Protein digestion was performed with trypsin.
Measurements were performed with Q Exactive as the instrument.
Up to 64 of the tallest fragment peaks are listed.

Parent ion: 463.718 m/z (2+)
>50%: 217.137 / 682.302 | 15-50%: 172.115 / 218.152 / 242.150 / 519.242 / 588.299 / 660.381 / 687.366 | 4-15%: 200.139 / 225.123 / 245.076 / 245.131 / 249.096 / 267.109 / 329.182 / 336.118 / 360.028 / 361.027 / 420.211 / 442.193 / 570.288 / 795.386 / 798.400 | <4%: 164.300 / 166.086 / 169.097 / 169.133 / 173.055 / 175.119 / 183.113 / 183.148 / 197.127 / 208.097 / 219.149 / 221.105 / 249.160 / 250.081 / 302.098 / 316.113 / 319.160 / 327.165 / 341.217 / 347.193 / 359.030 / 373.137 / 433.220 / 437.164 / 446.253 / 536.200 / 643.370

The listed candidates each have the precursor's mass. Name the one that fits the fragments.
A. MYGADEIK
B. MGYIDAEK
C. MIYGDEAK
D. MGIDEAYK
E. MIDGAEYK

Candidate C. Compare the matched b and y ions: 1 for A, 2 for B, 6 for C, 1 for D and 3 for E.

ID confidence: almost certain, 99%
Labelled peaks:
173.055	int. GD
200.139	y2-H2O
217.137	a2
218.152	y2
245.076	int. DE
245.131	b2
302.098	int. GDE
316.113	int. DEA
329.182	y3-H2O
336.118	int. YGD
347.193	y3
373.137	int. GDEA
519.242	y5
682.302	y6
795.386	y7